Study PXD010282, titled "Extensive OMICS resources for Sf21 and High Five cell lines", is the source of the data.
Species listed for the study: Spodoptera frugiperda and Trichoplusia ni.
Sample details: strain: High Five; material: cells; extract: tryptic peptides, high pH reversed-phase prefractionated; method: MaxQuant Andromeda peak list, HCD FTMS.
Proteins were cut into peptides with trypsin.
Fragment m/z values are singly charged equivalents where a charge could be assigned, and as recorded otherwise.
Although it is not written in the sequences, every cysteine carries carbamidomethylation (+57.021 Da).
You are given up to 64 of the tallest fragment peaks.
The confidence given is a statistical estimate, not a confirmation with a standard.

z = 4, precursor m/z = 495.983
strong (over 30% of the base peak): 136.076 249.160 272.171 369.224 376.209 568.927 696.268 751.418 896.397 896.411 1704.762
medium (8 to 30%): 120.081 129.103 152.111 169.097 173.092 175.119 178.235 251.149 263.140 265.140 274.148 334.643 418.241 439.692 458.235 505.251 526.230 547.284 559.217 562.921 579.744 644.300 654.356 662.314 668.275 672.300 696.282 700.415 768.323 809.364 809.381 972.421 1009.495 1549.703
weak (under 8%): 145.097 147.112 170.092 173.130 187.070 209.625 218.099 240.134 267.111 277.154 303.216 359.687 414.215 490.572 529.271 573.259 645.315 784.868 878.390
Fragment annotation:
| m/z | ion |
|---|---|
| 147.11 | y1 |
| 303.22 | y2 |
| 152.11 | y2^2 |
| 418.24 | y3 |
| 209.63 | y3^2 |
| 547.28 | y4 |
| 274.15 | y4^2 |
| 662.31 | y5 |
| 809.38 | y6 |
| 896.41 | y7 |
| 1009.50 | y8 |
| 505.25 | y8^2 |
| 1704.76 | y13 |
| 568.93 | y13^3 |
| 277.15 | b2 |
| 414.22 | b3 |
| 672.30 | b5 |
| 972.42 | b7 |
| 129.10 | y1-H2O |
| 529.27 | y4-H2O |
| 265.14 | y4-H2O^2 |
| 644.30 | y5-H2O |
| 1549.70 | y12-H2O |
| 249.16 | a2 |
| 251.15 | int(LH) |
| 267.11 | int(HE) |
| 559.22 | int(HEEY) |
| 120.08 | F immonium |
| 136.08 | Y immonium |
Best match: YLHEEYHLSFDEDRK
Certainty: 99%
Modifications: none | Chemical formula: C89H125N23O29 | Theoretical neutral mass: 1979.9014 Da | Intensity explained: 52% | Cleavages seen: 11 of 14 | Source protein: procollagen-lysine 5-dioxygenase (LOC113495745, A0A7E5VQ53) | Taxon: Trichoplusia ni | Neutral mass: 1979.903 Da